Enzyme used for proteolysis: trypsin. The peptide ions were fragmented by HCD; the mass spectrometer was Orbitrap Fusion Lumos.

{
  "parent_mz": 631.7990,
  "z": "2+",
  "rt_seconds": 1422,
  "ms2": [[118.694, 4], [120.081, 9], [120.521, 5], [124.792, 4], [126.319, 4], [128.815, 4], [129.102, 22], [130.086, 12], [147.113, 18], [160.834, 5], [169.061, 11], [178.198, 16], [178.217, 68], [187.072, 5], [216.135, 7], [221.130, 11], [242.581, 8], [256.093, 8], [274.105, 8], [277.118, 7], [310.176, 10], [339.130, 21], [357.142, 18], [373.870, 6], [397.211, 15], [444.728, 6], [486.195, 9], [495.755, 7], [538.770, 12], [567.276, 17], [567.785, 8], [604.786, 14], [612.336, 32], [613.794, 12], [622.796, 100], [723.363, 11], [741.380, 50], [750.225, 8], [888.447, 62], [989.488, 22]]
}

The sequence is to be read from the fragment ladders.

The precursor's neutral mass is 1261.583 Da, given m/z 631.7990 and charge 2+.

y ladder as read from the C-terminus, with water plus a proton (19.018) as the base:
y1 147.113: +128.095 = K
y2 310.176: +163.063 = Y
y3 397.211: +87.035 = S
y5 612.336: +215.125 = tentatively K + S, order unknown
y6 741.380: +129.044 = E
y7 888.447: +147.067 = F
y8 989.488: +101.041 = T
End of the y ladder to MH+: 273.10 = tentatively C(+57.02) + L/I, or S + W, order unknown

b ladder, read from the N-terminal end, beginning with a proton (1.007):
b(n) 187.072: +186.065 = tentatively W, or A + D, or E + G, order unknown
b(n) 274.105: +87.033 = S

Result: {186.065}STFE{215.125}SYK, incomplete where a mass is shown.

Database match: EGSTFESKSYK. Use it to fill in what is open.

186.065: EG, 186.064 by calculation
215.125: SK, 215.127 by calculation
Whole peptide: calculated 1261.583 Da, measured 1261.583.

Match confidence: firm
Fragment matches:
m/z 147.113: y1
m/z 310.176: y2
m/z 397.211: y3
m/z 612.336: y5
m/z 741.380: y6
m/z 888.447: y7
m/z 444.728: y7 2+
m/z 989.488: y8
m/z 538.770: y9 2+
m/z 567.276: y10 2+
m/z 187.072: b2
m/z 274.105: b3
m/z 129.102: y1-H2O
m/z 130.086: y1-NH3
m/z 723.363: y6-H2O
m/z 169.061: b2-H2O
m/z 256.093: b3-H2O
m/z 357.142: b4-H2O
m/z 622.796: parent-H2O 2+
m/z 216.135: int(SK)
m/z 277.118: int(FE)
m/z 120.081: imm. F